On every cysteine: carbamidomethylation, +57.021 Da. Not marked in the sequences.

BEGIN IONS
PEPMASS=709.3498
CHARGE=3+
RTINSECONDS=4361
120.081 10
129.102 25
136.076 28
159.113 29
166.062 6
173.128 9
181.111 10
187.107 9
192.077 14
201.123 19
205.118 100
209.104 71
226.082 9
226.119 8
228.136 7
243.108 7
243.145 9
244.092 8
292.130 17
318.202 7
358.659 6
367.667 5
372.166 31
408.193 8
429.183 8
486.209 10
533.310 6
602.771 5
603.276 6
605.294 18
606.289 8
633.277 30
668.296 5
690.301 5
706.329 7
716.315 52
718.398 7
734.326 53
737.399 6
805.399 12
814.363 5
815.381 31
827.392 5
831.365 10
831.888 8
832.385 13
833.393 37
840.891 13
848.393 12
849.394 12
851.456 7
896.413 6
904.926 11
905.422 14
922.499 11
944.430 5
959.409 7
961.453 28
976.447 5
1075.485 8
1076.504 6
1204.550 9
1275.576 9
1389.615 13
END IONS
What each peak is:
imm F	120.08
imm Y	136.08
int. TV-28	173.13
a2	181.11
y2-18	187.11
int. TV	201.12
y2	205.12
b2	209.10
int. NE-18	226.08
int. VQ	228.14
int. QN	243.11
int. NK	243.15
int. NE	244.09
int. YQ	292.13
y3	318.20
b7-18(2+)	358.66
b7(2+)	367.67
b3	372.17
b8-18(2+)	408.19
b4	429.18
b5	486.21
int. KYQI	533.31
b11(2+)	602.77
b11(2+) M+1	603.28
b6	633.28
a7	706.33
b7-18	716.32
b7	734.33
a8	805.40
b8-18	815.38
b15-18(2+)	831.89
b15-17(2+)	832.39
b8	833.39
b15(2+)	840.89
y7	851.46
b16-17(2+)	896.41
b16(2+)	904.93
b16(2+) M+1	905.42
y8	922.50
b9-17	944.43
b9	961.45
b10	1075.49
b11	1204.55
b12	1275.58
b13	1389.62
Ranking:
* AHYGGFTVQNEANKYQISV | 99%
Mods: none | Elemental formula: C95H140N26O30 | Monoisotopic mass: 2125.0229 Da | Precursor mass error: +2.2 ppm | Share of listed intensity explained: 80% | Cleavages seen: 15 of 18 | Species: Homo sapiens | Measured neutral mass: 2125.028 Da | Residues whose order the peaks leave open: A1-H2, K14-Y15, S18-V19

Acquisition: The sample was prepared from Homo sapiens. The sample: material: L-PRF conditioned medium; extract: conditioned medium, 3 kDa ultrafiltration. The digesting enzyme was trypsin. Setup: LTQ Orbitrap Elite, HCD.